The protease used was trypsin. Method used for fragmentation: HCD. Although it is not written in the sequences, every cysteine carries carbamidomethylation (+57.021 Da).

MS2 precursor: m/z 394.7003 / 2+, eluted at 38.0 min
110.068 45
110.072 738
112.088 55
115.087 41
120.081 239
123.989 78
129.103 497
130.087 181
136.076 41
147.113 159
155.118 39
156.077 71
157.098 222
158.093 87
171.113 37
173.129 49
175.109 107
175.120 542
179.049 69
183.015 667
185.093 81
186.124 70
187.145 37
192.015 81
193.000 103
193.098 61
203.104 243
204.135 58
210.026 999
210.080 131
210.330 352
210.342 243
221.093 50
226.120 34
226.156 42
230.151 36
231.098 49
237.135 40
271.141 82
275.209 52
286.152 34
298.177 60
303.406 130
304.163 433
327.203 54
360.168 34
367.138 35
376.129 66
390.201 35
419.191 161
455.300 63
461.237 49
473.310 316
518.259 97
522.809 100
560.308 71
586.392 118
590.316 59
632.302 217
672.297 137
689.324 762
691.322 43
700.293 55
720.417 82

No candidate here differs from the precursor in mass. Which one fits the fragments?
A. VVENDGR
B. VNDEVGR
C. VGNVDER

Answer: C

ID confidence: 99%
Labelled peaks: 689.32 = y6, 175.12 = y1, 129.10 = a2, 304.16 = y2, 157.10 = b2, 632.30 = y5, 419.19 = y3, 672.30 = y6-NH3, 518.26 = y4, 158.09 = y1-NH3, 271.14 = b3, 112.09 = imm(R-NH3), 286.15 = y2-H2O